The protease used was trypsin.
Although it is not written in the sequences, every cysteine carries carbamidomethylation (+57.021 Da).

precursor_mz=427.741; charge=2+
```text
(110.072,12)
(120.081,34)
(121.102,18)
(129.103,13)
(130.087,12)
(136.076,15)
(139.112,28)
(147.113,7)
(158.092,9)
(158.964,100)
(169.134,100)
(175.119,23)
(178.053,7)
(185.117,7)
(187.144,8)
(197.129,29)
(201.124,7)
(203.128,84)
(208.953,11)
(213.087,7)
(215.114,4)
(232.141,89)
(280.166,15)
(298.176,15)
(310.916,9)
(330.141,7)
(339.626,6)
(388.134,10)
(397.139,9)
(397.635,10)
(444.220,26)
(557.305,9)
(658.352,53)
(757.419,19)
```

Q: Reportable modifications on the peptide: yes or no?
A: No.

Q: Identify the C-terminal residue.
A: R (arginine).

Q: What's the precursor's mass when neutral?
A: Result 853.467 Da; calc: (m/z − 1.00728) × 2.

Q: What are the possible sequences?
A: PVTLPDGR
Conf.: high, 99%

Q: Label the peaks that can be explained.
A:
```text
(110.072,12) [unknown]
(120.081,34) [unknown]
(121.102,18) [unknown]
(129.103,13) [unknown]
(130.087,12) [unknown]
(136.076,15) [unknown]
(139.112,28) [unknown]
(147.113,7) [unknown]
(158.092,9) [y1-17]
(158.964,100) [unknown]
(169.134,100) [a2]
(175.119,23) [y1]
(178.053,7) [unknown]
(185.117,7) [unknown]
(187.144,8) [unknown]
(197.129,29) [b2]
(201.124,7) [int. VT]
(203.128,84) [unknown]
(208.953,11) [unknown]
(213.087,7) [int. PD]
(215.114,4) [y2-17]
(232.141,89) [y2]
(280.166,15) [b3-18]
(298.176,15) [b3]
(310.916,9) [unknown]
(330.141,7) [y3-17]
(339.626,6) [unknown]
(388.134,10) [unknown]
(397.139,9) [unknown]
(397.635,10) [unknown]
(444.220,26) [y4]
(557.305,9) [y5]
(658.352,53) [y6]
(757.419,19) [y7]
```

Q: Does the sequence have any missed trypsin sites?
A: None were missed.